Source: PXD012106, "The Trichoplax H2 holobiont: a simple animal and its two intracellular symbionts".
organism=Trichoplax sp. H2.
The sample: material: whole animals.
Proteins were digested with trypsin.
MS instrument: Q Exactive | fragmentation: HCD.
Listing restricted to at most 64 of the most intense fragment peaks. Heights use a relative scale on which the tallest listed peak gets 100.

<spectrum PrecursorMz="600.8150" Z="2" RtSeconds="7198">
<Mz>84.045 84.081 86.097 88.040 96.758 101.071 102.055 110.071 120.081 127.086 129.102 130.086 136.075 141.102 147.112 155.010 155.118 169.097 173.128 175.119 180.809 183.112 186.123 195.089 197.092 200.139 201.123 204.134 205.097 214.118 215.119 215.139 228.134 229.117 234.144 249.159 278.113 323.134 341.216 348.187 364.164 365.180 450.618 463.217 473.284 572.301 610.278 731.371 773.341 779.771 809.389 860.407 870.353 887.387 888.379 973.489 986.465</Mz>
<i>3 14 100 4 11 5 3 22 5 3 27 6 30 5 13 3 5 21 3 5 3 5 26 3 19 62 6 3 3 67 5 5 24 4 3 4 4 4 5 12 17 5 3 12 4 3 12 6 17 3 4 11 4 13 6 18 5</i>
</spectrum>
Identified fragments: 175.119 is y1 +R, 473.284 is y4 +GIQ, 731.371 is y6 +EE, 860.407 is y7 +E, 973.489 is y8 +I, 228.134 is b2 +NI, 341.216 is b3 +I, 200.139 is a2, 84.045 is immonium E-H2O, 86.097 is immonium L/I, 101.071 is immonium Q, 102.055 is immonium E
Best match: NIIEEEGIQR
Estimated probability: 98%
Modified residues: none
Calculated monoisotopic mass: 1199.6146 Da
Explained intensity: 35%
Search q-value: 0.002
Residues the ladder does not order: N1-I2, G7-Q9